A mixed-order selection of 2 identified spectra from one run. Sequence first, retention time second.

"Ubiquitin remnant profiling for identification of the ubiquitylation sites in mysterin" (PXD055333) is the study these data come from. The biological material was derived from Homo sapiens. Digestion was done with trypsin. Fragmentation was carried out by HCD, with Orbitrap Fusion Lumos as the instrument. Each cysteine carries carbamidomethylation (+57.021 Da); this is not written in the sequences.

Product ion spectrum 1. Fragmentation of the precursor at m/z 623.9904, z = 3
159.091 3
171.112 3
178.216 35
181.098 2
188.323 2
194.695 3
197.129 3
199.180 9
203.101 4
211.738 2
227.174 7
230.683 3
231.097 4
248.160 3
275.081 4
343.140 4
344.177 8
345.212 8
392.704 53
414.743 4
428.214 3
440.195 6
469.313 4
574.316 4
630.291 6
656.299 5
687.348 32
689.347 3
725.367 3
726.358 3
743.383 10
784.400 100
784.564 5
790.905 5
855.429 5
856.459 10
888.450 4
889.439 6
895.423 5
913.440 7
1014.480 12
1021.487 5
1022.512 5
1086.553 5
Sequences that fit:
  NCK(+114.04)ILLTEPPMNPTK	0.99
Ions assigned: 199.18 -> int IL-CO, 203.10 -> int TE-CO, 227.17 -> int IL, 231.10 -> int TE, 248.16 -> y2, 275.08 -> b2, 343.14 -> int PMN, 344.18 -> y6^2, 345.21 -> y3, 392.70 -> y7^2, 440.20 -> int PPMN, 469.31 -> int K(+114.04)IL, 687.35 -> y6, 725.37 -> b5-H2O, 726.36 -> b5-NH3, 743.38 -> b5, 784.40 -> y7, 856.46 -> b6, 895.42 -> y8-H2O, 913.44 -> y8, 1014.48 -> y9, 1086.55 -> b8
RT (min): 61.8

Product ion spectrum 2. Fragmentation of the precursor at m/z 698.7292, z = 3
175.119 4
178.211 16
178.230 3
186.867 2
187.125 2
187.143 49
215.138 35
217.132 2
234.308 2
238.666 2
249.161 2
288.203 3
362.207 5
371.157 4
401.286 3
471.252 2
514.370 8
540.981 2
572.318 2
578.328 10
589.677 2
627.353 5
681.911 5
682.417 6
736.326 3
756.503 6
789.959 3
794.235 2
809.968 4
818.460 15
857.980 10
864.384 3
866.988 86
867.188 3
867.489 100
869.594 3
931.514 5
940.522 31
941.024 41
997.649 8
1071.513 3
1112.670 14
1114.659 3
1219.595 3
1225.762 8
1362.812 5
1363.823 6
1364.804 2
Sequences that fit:
  TLFPGTDHIDQLK(+114.04)LILR	0.99
Ions assigned: 175.12 -> y1, 187.14 -> a2, 215.14 -> b2, 288.20 -> y2, 362.21 -> b3, 371.16 -> int PGTD, 401.29 -> y3, 514.37 -> y4, 578.33 -> y14^3, 627.35 -> y15^3, 681.91 -> y10^2, 682.42 -> y10^2+i, 756.50 -> y5, 818.46 -> y13^2, 857.98 -> y14-H2O^2, 866.99 -> y14^2, 867.49 -> y14^2+i, 869.59 -> y6, 931.51 -> y15-H2O^2, 940.52 -> y15^2, 941.02 -> y15^2+i, 997.65 -> y7, 1112.67 -> y8, 1225.76 -> y9, 1362.81 -> y10, 1363.82 -> y10+i
RT (min): 84.9